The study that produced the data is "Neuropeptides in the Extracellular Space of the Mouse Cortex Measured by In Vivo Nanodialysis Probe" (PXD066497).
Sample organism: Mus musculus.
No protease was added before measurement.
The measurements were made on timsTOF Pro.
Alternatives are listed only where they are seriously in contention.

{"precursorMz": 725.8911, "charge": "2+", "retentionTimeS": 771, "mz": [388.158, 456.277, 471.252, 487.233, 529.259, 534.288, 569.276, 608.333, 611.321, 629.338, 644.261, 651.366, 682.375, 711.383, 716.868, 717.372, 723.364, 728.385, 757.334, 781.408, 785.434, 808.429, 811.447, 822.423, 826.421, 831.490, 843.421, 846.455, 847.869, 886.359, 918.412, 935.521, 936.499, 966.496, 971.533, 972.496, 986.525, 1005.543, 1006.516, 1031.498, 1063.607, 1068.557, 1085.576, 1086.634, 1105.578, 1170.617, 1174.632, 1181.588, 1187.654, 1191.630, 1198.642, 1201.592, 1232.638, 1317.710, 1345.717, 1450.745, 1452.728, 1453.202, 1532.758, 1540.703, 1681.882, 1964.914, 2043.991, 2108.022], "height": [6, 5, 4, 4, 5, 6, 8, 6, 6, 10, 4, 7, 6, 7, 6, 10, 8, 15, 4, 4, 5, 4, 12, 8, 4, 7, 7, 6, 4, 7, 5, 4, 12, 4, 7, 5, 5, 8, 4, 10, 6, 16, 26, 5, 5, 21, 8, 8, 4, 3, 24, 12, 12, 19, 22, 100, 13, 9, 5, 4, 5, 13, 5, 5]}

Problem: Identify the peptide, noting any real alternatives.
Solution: MQQKLVDKNIFS (near certain)

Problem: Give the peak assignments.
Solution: [(388.158, "b3"), (456.277, "int KLVD"), (471.252, "int DKNI"), (534.288, "b9-H2O 2+"), (608.333, "y5"), (611.321, "b5-H2O"), (629.338, "b5"), (651.366, "y11-H2O 2+"), (711.383, "b6-NH3"), (716.868, "p-H2O 2+"), (717.372, "p-NH3 2+"), (723.364, "y6"), (822.423, "y7"), (826.421, "b7-NH3"), (843.421, "b7"), (935.521, "y8"), (971.533, "b8"), (1063.607, "y9"), (1068.557, "b9-NH3"), (1085.576, "b9"), (1174.632, "y10-NH3"), (1198.642, "b10"), (1345.717, "b11")]

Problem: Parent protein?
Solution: Cathepsin D (Ctsd, P18242), residues 217 to 228 (shared; other genes: 1).

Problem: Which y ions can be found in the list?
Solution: y5, y6, y7, y8 and y9.

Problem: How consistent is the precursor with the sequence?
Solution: The calculated m/z equals 725.8898; accordingly, the error equals +1.8 ppm.

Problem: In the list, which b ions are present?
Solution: b3, b5, b7, b8, b9, b10 and b11.